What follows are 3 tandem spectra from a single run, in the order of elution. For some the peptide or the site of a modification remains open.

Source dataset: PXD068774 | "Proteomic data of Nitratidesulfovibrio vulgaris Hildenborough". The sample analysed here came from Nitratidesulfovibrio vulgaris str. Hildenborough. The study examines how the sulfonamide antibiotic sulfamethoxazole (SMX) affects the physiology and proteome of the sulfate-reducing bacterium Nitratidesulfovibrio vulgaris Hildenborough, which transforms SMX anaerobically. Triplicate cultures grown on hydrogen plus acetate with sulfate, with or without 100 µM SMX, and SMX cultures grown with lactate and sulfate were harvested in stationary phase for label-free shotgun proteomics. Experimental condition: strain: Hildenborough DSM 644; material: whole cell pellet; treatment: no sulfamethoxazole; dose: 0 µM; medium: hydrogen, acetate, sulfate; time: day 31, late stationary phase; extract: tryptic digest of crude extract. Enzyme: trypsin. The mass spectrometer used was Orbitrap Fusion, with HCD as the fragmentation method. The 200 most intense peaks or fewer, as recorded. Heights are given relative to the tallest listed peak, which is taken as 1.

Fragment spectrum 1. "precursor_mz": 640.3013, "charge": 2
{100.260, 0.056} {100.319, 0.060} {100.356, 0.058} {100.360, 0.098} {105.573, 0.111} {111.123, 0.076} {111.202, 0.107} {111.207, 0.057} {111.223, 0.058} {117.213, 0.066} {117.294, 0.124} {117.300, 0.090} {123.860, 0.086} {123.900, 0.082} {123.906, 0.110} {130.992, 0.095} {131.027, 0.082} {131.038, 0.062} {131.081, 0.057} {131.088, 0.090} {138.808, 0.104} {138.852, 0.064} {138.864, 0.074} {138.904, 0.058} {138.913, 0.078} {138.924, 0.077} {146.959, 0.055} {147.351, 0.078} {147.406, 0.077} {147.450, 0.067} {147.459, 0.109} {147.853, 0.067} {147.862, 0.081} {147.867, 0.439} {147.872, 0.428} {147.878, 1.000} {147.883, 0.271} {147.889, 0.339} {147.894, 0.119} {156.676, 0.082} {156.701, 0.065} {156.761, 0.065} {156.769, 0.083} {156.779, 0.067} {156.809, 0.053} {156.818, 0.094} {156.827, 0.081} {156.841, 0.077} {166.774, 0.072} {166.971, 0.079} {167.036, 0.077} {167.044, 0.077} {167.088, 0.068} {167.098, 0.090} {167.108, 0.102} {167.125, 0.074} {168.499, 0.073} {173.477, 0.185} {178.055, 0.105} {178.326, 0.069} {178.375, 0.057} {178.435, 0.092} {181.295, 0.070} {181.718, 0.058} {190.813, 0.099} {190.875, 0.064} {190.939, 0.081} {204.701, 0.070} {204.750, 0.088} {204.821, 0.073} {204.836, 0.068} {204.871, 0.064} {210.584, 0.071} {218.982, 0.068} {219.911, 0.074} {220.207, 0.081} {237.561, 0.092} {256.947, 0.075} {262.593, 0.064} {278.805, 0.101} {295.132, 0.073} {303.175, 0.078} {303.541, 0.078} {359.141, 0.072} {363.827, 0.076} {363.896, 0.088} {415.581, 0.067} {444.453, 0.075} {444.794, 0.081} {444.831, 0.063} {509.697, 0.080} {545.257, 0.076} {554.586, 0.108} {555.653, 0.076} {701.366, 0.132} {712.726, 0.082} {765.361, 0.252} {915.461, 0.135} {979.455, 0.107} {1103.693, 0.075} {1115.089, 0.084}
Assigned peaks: 765.361 y6 | 979.455 y8 | 545.257 y9-H2O²⁺
Sequences that fit:
#1 ATQDVSNEM(ox)IR (60%)
Measured neutral mass: 1278.588 Da

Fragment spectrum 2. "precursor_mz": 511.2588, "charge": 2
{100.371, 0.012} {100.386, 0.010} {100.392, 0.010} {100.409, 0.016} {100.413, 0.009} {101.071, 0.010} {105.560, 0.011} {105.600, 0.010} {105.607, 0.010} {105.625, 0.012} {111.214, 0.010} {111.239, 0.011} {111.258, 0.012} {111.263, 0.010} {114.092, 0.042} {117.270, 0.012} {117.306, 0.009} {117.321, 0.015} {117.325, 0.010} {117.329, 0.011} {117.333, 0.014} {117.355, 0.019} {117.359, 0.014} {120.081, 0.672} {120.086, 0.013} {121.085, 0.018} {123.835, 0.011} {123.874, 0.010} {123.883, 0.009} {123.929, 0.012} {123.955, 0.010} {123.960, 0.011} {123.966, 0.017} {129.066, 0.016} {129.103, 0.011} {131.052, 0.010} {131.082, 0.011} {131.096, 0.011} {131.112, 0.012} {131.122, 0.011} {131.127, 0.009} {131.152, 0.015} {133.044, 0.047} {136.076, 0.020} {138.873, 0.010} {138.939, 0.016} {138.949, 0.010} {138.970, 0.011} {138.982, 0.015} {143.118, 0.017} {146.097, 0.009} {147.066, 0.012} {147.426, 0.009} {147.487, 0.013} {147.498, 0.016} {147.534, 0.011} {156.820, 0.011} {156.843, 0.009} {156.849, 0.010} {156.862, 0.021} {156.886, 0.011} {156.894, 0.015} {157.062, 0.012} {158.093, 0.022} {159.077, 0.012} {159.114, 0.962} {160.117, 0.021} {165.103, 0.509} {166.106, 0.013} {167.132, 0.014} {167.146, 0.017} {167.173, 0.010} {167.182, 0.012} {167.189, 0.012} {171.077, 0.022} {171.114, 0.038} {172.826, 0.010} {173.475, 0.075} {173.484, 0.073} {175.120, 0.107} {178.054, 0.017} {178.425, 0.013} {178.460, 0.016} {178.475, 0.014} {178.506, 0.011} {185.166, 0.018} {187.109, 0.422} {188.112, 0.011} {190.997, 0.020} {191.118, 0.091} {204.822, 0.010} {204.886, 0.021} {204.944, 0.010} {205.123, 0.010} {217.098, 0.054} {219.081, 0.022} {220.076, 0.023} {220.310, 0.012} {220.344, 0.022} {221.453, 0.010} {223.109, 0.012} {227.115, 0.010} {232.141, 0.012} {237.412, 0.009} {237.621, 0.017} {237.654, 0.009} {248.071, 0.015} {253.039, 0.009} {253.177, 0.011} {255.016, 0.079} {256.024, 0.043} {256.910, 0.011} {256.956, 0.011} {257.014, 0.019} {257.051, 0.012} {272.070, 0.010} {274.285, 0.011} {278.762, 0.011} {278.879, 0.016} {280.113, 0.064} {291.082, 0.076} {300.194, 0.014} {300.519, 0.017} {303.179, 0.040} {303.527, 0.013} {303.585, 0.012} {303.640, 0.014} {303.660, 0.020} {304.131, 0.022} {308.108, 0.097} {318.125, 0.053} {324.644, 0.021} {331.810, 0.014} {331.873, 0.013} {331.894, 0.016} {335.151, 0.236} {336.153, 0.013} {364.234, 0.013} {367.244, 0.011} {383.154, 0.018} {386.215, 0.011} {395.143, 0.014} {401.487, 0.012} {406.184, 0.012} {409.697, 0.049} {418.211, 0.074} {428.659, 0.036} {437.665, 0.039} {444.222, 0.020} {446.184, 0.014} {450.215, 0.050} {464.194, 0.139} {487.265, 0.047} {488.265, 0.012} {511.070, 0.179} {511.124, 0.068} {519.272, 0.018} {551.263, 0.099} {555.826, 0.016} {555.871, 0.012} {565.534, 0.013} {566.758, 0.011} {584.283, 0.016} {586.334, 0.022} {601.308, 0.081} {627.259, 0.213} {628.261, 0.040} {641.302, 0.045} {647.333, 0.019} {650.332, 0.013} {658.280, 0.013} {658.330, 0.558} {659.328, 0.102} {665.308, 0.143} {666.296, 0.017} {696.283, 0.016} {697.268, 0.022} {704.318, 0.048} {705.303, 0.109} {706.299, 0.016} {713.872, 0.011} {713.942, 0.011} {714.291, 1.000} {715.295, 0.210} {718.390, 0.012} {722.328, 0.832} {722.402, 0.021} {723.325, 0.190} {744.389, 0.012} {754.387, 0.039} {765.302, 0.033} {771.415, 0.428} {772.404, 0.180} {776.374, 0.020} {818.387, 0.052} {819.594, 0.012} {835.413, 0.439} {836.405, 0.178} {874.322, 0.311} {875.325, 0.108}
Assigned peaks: 175.120 y1 | 303.179 y2 | 450.215 y3 | 551.263 y4 | 665.308 y5 | 722.328 y6 | 835.413 y7 | 418.211 y7²⁺ | 187.109 b2 | 300.194 b3 | 158.093 y1-NH3 | 386.215 y3-CH4SO | 487.265 y4-CH4SO | 601.308 y5-CH4SO | 324.644 y5-NH3²⁺ | 658.330 y6-CH4SO | 704.318 y6-H2O | 705.303 y6-NH3 | 771.415 y7-CH4SO | 818.387 y7-NH3 | 409.697 y7-NH3²⁺ | 159.114 a2 | 101.071 imm. Q | 160.117 a2 13C | 188.112 b2 13C | 488.265 y4-CH4SO 13C | 659.328 y6-CH4SO 13C | 723.325 y6 13C
Sequences that fit:
#1 SVIGNTM(ox)QR (99%)
Measured neutral mass: 1020.503 Da
Another precursor seems to contribute: FC(cam)SYEC(cam)R (2+), giving 308.108 b2 | 335.151 y2 | 395.143 b3 | 464.194 y3 | 627.259 y4 | 714.291 y5 | 874.322 y6

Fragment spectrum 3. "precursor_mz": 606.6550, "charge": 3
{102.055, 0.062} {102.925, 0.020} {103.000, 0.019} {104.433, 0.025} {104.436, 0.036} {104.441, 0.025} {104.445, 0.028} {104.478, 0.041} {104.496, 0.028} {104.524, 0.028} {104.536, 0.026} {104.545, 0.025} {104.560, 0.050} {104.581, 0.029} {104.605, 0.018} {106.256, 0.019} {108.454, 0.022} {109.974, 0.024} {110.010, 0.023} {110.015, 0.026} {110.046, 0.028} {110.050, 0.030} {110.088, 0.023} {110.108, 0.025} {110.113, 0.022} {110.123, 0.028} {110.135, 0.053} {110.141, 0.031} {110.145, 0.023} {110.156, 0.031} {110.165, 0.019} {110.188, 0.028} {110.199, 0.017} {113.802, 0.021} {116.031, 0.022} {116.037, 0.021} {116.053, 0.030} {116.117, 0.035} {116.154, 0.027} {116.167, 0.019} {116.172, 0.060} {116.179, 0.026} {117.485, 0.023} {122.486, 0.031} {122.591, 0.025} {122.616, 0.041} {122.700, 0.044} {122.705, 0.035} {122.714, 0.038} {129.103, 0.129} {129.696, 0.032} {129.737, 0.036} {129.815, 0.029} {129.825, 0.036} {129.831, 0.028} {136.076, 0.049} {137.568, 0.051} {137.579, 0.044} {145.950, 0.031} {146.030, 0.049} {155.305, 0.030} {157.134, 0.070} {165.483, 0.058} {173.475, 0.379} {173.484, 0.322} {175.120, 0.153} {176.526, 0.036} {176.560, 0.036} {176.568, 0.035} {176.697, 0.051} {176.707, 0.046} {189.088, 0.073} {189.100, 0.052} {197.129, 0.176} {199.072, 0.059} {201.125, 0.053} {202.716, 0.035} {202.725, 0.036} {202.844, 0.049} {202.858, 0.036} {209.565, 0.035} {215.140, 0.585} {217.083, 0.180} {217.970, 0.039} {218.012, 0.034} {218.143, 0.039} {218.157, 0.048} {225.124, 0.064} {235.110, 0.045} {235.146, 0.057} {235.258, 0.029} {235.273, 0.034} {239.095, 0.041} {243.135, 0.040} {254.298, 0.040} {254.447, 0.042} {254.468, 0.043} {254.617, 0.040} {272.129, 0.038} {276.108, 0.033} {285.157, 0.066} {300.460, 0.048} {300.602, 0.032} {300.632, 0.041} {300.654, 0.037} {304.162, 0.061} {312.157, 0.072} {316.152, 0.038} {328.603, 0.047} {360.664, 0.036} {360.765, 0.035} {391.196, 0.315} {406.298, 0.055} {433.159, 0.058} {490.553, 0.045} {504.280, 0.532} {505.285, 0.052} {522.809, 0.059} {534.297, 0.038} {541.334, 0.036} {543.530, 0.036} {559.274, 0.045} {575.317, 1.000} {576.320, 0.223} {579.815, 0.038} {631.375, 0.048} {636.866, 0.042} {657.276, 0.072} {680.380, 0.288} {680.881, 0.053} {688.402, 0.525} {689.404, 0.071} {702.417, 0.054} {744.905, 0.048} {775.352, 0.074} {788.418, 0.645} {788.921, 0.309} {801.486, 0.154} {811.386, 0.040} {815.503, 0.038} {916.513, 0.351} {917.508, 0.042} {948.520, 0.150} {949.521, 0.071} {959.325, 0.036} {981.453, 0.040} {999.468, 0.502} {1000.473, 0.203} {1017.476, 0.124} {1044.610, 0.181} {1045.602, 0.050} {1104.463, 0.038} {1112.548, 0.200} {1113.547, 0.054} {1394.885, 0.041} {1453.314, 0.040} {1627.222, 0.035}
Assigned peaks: 175.120 y1 | 304.162 y2 | 391.196 y3 | 504.280 y4 | 575.317 y5 | 688.402 y6 | 801.486 y7 | 916.513 y8 | 1044.610 y9 | 522.809 y9²⁺ | 636.866 y11²⁺ | 680.380 y12²⁺ | 744.905 y13²⁺ | 788.418 y14²⁺ | 243.135 b2 | 1017.476 b9 | 225.124 b2-H2O | 312.157 b3-H2O | 657.276 b6-H2O | 999.468 b9-H2O | 1112.548 b10-H2O | 102.055 a1 | 215.140 a2 | 189.088 internal SE-CO | 199.072 internal SE-H2O | 201.125 internal LS | 217.083 internal SE | 316.152 internal SEV | 433.159 internal SESE | 505.285 y4 13C | 576.320 y5 13C | 680.881 y12²⁺ 13C | 689.404 y6 13C | 788.921 y14²⁺ 13C | 1000.473 b9-H2O 13C | 1113.547 b10-H2O 13C
Sequences that fit:
#1 ELSESEVKDILALSER (99%)
Measured neutral mass: 1816.943 Da